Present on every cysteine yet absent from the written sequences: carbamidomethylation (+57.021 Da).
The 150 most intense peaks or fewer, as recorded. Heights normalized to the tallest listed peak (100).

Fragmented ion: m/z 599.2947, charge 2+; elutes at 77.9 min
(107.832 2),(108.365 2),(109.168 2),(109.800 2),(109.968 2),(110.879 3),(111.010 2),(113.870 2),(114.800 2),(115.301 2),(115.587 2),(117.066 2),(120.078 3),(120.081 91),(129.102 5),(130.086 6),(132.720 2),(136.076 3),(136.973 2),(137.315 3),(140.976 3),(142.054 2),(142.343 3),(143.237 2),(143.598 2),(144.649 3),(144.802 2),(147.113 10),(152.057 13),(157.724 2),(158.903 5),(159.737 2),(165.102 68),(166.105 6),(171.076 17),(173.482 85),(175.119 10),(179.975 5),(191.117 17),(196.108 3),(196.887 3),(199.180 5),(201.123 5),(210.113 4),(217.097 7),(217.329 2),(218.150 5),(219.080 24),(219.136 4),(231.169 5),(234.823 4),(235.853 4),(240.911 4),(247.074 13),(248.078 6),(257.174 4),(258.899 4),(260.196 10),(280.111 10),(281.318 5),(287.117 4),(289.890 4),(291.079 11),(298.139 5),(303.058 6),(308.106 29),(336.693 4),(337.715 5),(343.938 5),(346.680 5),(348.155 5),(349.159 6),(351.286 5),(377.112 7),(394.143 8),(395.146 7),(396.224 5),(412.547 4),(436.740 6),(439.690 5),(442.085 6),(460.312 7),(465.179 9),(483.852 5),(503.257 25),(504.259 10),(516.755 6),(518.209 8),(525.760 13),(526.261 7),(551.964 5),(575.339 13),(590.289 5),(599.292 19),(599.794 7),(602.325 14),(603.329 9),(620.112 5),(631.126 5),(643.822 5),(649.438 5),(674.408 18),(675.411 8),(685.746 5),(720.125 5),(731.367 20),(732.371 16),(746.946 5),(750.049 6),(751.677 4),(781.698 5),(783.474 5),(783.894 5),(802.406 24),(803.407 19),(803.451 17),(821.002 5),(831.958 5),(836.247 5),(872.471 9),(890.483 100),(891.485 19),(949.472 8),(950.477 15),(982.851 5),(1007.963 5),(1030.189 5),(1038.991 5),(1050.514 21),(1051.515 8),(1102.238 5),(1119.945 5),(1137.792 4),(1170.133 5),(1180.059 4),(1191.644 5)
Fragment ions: 147.113 y1 +K, 260.196 y2 +I, 460.312 y4 +SL, 575.339 y5 +D, 674.408 y6 +V, 803.451 y7 +E, 890.483 y8 +S, 1050.514 y9 +C, 525.760 y9²⁺, 308.106 b2 +FC, 129.102 y1-H2O, 130.086 y1-NH3, 872.471 y8-H2O, 436.740 y8-H2O²⁺, 516.755 y9-H2O²⁺, 280.111 a2, 590.289 precursor-H2O²⁺, 599.292 precursor²⁺, 377.112 int CSE, 120.081 immonium F, 526.261 y9²⁺ M+1, 599.794 precursor²⁺ M+1, 675.411 y6 M+1, 891.485 y8 M+1, 1051.515 y9 M+1
ID: FCSEVDSLIK [firm]
Mods: only the fixed ones | Elemental formula: C52H84N12O18S | Theoretical neutral mass: 1196.5747 Da | Mass error: +0.1 ppm | Matched intensity: 36% | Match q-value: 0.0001 | Source protein: Maf-like protein (CHLRE_05g243451v5, A0A2K3DSC0) | Protein positions: 201-210 | Protein's organism: Chlamydomonas reinhardtii | Residues the ladder does not order: S7-L8
Likely interfering peptide: DMFAEVGGVDR (2+, m/z 598.27): 175.119 y1, 247.074 b2, 394.143 b3, 465.179 b4, 503.257 y5, 602.325 y6, 731.367 y7, 802.406 y8, 949.472 y9

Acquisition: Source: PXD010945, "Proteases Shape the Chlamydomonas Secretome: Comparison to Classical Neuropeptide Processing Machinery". Material from Chlamydomonas reinhardtii was analysed. The sample: material: soluble secretome of mating gametes; extract: SDS-PAGE gel slice, tryptic digest. Proteins were proteolysed with trypsin. Setup: Orbitrap Fusion, HCD.